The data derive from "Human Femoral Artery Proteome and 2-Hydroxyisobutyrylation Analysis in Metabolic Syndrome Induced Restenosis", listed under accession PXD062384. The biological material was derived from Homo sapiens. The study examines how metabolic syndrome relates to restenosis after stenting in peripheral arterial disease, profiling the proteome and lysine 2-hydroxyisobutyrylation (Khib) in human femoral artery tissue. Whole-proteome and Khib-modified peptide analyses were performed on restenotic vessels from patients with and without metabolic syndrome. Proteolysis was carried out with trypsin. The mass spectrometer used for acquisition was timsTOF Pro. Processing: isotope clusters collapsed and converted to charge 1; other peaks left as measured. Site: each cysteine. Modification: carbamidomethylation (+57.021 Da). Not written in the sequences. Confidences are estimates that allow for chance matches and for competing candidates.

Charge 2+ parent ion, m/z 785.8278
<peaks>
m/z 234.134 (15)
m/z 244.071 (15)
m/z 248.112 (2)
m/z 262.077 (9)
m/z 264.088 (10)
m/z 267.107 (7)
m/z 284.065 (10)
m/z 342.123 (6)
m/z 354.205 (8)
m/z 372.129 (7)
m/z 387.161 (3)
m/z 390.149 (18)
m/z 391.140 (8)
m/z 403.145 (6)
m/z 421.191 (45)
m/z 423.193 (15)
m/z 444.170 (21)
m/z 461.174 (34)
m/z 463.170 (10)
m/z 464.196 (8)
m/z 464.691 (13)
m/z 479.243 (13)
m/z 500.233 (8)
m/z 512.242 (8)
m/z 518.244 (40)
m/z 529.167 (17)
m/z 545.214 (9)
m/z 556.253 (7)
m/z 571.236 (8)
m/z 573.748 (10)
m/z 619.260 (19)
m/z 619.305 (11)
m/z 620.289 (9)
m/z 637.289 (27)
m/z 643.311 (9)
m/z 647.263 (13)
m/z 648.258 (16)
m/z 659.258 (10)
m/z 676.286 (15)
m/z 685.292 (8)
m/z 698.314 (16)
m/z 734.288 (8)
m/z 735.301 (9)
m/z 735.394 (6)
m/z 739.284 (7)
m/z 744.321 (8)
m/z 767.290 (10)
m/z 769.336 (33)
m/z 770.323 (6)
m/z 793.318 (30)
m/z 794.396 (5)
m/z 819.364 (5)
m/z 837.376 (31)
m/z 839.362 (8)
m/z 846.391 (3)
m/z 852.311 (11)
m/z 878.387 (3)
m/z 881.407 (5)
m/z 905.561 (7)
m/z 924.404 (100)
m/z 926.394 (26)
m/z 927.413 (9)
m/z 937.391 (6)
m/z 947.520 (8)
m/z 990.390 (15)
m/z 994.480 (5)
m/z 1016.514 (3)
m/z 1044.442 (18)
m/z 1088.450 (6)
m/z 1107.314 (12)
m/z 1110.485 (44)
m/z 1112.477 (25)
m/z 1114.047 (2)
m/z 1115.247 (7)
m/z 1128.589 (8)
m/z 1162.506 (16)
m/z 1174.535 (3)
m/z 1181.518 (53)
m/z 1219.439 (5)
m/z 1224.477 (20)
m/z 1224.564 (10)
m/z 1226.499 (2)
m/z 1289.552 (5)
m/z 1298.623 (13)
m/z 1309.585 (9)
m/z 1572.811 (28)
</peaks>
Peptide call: TCQAWSSMTPHQH - 99%
Modified residues: only the fixed ones
Mass error: -2.7 ppm
Backbone bonds with an ion: 9 of 12
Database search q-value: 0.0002
Neutral mass: 1569.641 Da
Cleavage: one end was not made by the enzyme
Stretches of unproven order: S7-M8, H11-H13
Peak labels: 924.404 = y8, 1181.518 = y10, 421.191 = y3, 1110.485 = y9, 518.244 = y4, 461.174 = b4, 837.376 = y7, 390.149 = b3, 244.071 = b2-H2O, 647.263 = b5, 619.305 = y5, 735.301 = y12++, 1309.585 = y11, 734.288 = b6, 372.129 = b3-H2O, 267.107 = y2-NH3, 819.364 = y7-H2O